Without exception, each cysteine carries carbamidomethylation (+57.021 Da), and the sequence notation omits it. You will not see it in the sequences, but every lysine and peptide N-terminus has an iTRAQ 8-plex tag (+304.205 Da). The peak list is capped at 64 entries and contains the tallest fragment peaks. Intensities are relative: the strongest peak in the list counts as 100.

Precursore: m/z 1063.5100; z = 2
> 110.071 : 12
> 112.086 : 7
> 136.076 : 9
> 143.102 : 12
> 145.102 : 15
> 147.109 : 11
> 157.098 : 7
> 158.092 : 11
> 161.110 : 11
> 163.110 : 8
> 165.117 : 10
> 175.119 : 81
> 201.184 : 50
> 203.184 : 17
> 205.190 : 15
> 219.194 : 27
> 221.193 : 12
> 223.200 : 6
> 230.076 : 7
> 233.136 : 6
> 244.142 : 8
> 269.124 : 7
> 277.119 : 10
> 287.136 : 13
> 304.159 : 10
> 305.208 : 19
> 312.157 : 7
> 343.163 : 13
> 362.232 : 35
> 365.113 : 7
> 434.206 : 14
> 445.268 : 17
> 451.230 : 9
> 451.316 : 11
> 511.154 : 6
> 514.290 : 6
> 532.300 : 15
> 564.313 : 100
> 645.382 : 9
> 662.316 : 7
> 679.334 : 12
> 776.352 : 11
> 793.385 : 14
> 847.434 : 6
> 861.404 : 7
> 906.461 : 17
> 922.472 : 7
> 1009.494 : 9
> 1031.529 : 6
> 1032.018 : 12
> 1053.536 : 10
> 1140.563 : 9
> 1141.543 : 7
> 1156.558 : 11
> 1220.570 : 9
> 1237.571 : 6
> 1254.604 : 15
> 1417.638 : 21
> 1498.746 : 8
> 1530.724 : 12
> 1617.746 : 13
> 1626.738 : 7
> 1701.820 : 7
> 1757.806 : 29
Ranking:
1. GM(+15.99)SIM(+31.99)NSFINDIFER (prob. 0.90)
PTMs: oxidation on M2 and dioxidation on M5 | Monoisotopic mass: 2125.0127 Da | Precursor error: -3.4 ppm | Explained intensity: 58% | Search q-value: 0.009 | Organism: Phaeodactylum tricornutum | Neutral mass: 2125.005 Da | Residues the ladder does not order: none
Fragment matches:
112.09 → R-NH3 immonium
158.09 → y(1)-NH3
175.12 → y(1)
230.08 → internal ND
277.12 → internal IM(+31.99)
287.14 → y(2)-NH3
304.16 → y(2)
343.16 → internal IND
362.23 → b(1)
365.11 → internal M(+31.99)NS
434.21 → y(3)-NH3
445.27 → b(2)-CH4SO
451.23 → y(3)
532.30 → b(3)-CH4SO
564.31 → y(4)
645.38 → b(4)-CH4SO
662.32 → y(5)-NH3
679.33 → y(5)
776.35 → y(6)-NH3
793.39 → y(6)
906.46 → y(7)
1009.49 → b(7)-CH4SO
1053.54 → y(8)
1140.56 → y(9)
1156.56 → b(8)-CH4SO
1220.57 → b(8)
1237.57 → y(10)-NH3
1254.60 → y(10)
1417.64 → y(11)
1530.72 → y(12)
1617.75 → y(13)

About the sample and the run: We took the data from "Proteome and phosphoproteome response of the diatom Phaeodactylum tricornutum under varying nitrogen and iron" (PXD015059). In terms of species, the sample is from Phaeodactylum tricornutum. Recorded for this sample: material: cells. Enzyme used for proteolysis: trypsin. Measured on LTQ Orbitrap Velos.